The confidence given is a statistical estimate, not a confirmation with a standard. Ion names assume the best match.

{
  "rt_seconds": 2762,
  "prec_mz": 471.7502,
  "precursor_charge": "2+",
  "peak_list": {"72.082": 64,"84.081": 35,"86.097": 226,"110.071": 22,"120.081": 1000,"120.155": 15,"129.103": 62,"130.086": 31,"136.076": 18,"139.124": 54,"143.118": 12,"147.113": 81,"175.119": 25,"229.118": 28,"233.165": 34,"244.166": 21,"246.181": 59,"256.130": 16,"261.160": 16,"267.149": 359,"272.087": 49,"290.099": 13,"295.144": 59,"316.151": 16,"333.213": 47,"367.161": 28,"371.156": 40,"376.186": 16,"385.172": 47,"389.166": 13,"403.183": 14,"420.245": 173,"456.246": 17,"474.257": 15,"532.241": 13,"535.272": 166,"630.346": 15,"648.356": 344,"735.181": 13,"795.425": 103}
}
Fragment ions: {"147.113": "y1 +K", "246.181": "y2 +V", "333.213": "y3 +S", "420.245": "y4 +S", "535.272": "y5 +D", "648.356": "y6 +I", "795.425": "y7 +F", "295.144": "b2 +FF", "129.103": "y1-H2O", "130.086": "y1-NH3", "630.346": "y6-H2O", "267.149": "a2", "229.118": "internal ID", "233.165": "internal FI-CO", "261.160": "internal FI", "272.087": "internal DSS-H2O", "290.099": "internal DSS", "316.151": "internal IDS", "376.186": "internal FID", "389.166": "internal DSSV", "403.183": "internal IDSS", "72.082": "imm V", "84.081": "imm K-NH3", "86.097": "imm L/I", "120.081": "imm F"}
Best candidate: FFIDSSVK - very high, 99%
Chemical formula: C45H67N9O13
Calculated monoisotopic mass: 941.4858 Da
Precursor error: +0.0 ppm
Share of listed intensity explained: 89%
Cleavages seen: 7 of 7
Measured neutral mass: 941.486 Da
Order not shown by the fragments: none

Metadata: The sample: organism: Treponema phagedenis; material: cell pellet. The digesting enzyme was trypsin. Spectra were acquired on Q Exactive.